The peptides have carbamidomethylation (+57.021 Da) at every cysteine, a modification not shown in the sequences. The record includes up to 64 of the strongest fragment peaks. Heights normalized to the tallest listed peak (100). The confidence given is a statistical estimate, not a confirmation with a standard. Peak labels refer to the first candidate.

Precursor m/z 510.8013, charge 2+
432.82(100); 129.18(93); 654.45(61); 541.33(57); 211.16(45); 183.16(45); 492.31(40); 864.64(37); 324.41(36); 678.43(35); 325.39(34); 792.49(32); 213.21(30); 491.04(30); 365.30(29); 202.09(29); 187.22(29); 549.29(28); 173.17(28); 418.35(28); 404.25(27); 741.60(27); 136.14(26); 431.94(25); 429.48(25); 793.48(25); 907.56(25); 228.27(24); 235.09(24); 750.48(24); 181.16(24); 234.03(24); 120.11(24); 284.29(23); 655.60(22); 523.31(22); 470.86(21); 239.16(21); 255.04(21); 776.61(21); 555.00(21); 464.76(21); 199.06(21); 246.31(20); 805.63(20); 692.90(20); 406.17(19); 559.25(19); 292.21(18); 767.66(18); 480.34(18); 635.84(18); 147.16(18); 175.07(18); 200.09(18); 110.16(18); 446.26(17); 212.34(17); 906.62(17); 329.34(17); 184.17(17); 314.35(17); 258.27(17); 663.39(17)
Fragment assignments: 175.07 y1 +R, 404.25 y4 +AGT, 541.33 y5 +H, 654.45 y6 +L, 767.66 y7 +L, 864.64 y8 +P, 432.82 y8 2+, 480.34 b5, 523.31 y5-H2O, 750.48 y7-NH3, 129.18 a2, 110.16 imm(H), 655.60 y6 isotope
Plausible peptides:
1. GVPLLHAGTR [high, 99%]
Formula: C45H77N15O12
Matched intensity: 29%
Bonds covered: 6 of 9
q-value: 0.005
From protein: Uncharacterized protein (DR_1744, Q9RTL6)
Protein positions: 67-76
Organism: Deinococcus radiodurans
Precursor neutral mass: 1019.588 Da
Residues the ladder does not order: G1-V2, A7-T9

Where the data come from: Digestion enzyme: trypsin. Method used for fragmentation: HCD. Fragment tolerance: 0.5 m/z.